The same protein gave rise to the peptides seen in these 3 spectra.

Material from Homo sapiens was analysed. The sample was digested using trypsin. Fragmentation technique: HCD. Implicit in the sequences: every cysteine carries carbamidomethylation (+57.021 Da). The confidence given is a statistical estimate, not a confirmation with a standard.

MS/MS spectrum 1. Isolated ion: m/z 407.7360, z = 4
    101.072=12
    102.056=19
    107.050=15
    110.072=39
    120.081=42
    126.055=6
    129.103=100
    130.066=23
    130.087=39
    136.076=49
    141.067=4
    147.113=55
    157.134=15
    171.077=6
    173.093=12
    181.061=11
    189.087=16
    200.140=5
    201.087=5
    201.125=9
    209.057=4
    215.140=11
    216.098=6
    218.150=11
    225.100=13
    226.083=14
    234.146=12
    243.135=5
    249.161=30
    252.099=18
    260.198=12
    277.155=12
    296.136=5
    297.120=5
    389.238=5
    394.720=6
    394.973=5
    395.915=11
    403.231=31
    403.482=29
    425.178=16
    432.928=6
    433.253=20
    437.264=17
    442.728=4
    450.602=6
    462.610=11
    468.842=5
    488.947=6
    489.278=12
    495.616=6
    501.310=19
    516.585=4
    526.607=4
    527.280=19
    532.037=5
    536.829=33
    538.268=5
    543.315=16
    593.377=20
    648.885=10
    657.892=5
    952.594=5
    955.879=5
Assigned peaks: y1 147.113 | y2 234.146 | y7^2 437.264 | y8^2 501.310 | y9^2 536.829 | y10^2 593.377 | y10^3 395.915 | y11^2 657.892 | y12^3 462.610 | y1-18 129.103 | y1-17 130.087 | y11-18^2 648.885 | b2-18 225.100 | b2-17 226.083 | b3-18 296.136 | b3-17 297.120 | b4-18 425.178 | b5-18 538.268 | a1 101.072 | parent-18^4 403.231 | parent-17^4 403.482 | imm E 102.056
Assignment: QNAELAKLRQELSK
Probability: 99%

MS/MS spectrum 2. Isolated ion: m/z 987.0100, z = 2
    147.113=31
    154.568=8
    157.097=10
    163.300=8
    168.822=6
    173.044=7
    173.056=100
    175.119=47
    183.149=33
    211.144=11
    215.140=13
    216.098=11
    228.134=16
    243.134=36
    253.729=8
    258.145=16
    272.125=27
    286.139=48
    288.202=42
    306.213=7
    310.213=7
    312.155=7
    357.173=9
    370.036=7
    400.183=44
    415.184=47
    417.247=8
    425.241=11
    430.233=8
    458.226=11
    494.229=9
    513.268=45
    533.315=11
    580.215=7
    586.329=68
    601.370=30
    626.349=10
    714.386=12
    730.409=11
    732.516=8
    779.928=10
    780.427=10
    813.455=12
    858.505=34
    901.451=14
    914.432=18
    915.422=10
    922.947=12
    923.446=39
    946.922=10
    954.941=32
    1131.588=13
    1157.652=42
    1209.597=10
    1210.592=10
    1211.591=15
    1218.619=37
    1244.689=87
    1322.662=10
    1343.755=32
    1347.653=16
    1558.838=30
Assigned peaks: y1 175.119 | y2 288.202 | y3 417.247 | y5 601.370 | y6 730.409 | y7 858.505 | y10 1157.652 | y11 1244.689 | y12 1343.755 | y14 1558.838 | y14^2 779.928 | b1 173.056 | b2 286.139 | b3 415.184 | a2 258.145 | internal LE-28 215.140 | internal SQ 216.098 | internal QV 228.134 | internal LE 243.134 | internal LESQ 458.226 | y14^2 13C 780.427
Assignment: [Carbamyl]-ELESQVSGLEKEAIELR
Probability: 99%

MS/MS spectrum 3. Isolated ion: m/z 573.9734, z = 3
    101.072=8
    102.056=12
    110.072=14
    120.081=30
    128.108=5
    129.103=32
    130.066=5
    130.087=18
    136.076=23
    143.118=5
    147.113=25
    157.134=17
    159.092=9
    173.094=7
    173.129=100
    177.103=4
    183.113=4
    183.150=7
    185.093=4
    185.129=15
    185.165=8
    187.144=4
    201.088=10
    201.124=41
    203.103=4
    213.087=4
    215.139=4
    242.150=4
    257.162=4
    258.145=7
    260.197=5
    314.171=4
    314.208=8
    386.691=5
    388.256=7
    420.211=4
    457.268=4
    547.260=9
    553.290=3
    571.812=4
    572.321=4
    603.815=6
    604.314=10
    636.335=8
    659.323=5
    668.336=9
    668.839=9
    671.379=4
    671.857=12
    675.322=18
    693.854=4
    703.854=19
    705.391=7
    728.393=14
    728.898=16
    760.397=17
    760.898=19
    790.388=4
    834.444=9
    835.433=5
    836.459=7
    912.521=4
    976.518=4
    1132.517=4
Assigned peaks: y1 147.113 | y3 388.256 | y9^2 553.290 | y10^2 603.815 | y11^2 668.336 | y12^2 703.854 | y13^2 760.397 | b2 201.124 | b3 314.208 | y1-18 129.103 | y1-17 130.087 | y2-18 257.162 | y2-17 258.145 | y10-64^2 571.812 | y11-64^2 636.335 | y12-64^2 671.857 | y13-64^2 728.393 | b2-18 183.113 | a2 173.129 | internal LAE 314.171 | imm Q 101.072 | imm E 102.056 | y11^2 13C 668.839 | y13-64^2 13C 728.898 | y13^2 13C 760.898
Assignment: SILAETEGM[Oxidation]LRDLQK
Probability: 99%

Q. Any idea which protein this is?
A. Ribosome-binding protein 1 (RRBP1, Q9P2E9).

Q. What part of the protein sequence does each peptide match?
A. QNAELAKLRQELSK (820-833), ELESQVSGLEKEAIELR (991-1007), SILAETEGMLRDLQK (1133-1147).

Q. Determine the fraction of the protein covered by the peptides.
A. 46 of 1410 amino acid residues (3%).